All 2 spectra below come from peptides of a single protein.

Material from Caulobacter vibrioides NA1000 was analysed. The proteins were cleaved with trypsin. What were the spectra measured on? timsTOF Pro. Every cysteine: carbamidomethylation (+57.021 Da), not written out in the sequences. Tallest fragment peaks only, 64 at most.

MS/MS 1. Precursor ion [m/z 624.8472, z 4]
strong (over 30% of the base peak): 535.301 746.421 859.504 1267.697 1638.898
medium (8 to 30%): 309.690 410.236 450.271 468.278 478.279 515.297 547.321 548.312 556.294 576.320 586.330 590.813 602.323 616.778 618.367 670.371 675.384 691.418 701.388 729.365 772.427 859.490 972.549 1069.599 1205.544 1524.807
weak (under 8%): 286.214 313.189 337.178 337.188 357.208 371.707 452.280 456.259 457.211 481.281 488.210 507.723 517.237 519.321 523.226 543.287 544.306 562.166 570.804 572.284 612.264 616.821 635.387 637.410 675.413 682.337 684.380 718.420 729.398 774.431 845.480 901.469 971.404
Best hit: APPAPIAQILDAAPTPSIAVSPDRK
Estimated confidence: almost certain
Annotated peaks: 313.189 -> IAQ internal, 337.188 -> b4, 357.208 -> y10³⁺, 450.271 -> PAPIA internal, 468.278 -> PSIAV internal, 515.297 -> y4, 535.301 -> y10²⁺, 547.321 -> b6, 602.323 -> y5, 618.367 -> b7, 684.380 -> y6-NH3, 701.388 -> y6, 718.420 -> a8, 729.398 -> b8-NH3, 746.421 -> b8, 772.427 -> y7, 859.504 -> b9, 972.549 -> y9, 1069.599 -> y10, 1267.697 -> y12, 1524.807 -> y15

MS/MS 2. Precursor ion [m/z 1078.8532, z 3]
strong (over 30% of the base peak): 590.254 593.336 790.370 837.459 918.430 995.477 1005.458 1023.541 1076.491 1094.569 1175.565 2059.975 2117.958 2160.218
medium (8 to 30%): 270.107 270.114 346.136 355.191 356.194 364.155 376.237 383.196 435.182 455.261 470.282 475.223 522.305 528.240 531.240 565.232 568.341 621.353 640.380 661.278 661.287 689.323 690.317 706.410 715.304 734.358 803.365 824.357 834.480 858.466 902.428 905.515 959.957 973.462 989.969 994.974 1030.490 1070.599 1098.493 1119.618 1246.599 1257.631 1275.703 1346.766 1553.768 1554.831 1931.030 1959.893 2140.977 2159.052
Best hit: DGPLPLLMWAYPAEFTDAAVASQTVDEGNR
Estimated confidence: almost certain
Annotated peaks: 270.107 -> b3, 383.196 -> b4, 475.223 -> y4, 590.254 -> y5, 593.336 -> b6, 661.287 -> PAEFTD internal, 689.323 -> y6, 706.410 -> b7, 790.370 -> y7, 837.459 -> b8, 918.430 -> y8, 1005.458 -> y9, 1023.541 -> b9, 1076.491 -> y10, 1094.569 -> b10, 1175.565 -> y11, 1246.599 -> y12, 1257.631 -> b11, 1959.893 -> y19-H2O, 2059.975 -> b19, 2140.977 -> y20, 2159.052 -> b20

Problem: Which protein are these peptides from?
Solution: Aminoacyl peptidase (CCNA_02753, A0A0H3C9W9).

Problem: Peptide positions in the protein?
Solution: APPAPIAQILDAAPTPSIAVSPDRK (35-59), DGPLPLLMWAYPAEFTDAAVASQTVDEGNR (580-609).

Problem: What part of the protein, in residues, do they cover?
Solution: 7%, that is 55 of 819 residues.